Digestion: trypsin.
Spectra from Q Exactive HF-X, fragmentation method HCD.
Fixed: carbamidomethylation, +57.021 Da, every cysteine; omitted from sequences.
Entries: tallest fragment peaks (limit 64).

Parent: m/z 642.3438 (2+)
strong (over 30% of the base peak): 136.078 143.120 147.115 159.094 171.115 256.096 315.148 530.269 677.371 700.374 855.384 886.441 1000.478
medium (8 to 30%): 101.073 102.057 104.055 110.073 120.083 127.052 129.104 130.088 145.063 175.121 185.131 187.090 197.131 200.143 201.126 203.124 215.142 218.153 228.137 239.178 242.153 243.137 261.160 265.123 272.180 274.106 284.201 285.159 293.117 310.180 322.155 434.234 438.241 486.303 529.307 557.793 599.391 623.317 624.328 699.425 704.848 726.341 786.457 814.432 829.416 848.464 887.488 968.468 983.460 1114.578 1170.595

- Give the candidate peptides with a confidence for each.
  LGINGEGIGYYK
Confidence: 0.99

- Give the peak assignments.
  [(102.057, "Imm-E"), (129.104, "y1-18"), (130.088, "y1-17"), (136.078, "Imm-Y"), (143.120, "a2"), (147.115, "y1"), (171.115, "b2"), (228.137, "int(GIG)"), (284.201, "b3"), (285.159, "int(GIN)"), (310.180, "y2"), (438.241, "b5-17"), (530.269, "y4"), (623.317, "b7-18"), (700.374, "y6"), (829.416, "y7"), (886.441, "y8"), (983.460, "y9-17"), (1000.478, "y9"), (1170.595, "y11")]
Likely co-fragmented peptide: GSELEYMTAQHPLYER, 3+, precursor 641.98. Ions: b2 145.063, y1 175.121, b3 274.106, y5 677.371, y6 814.432, y9 1114.578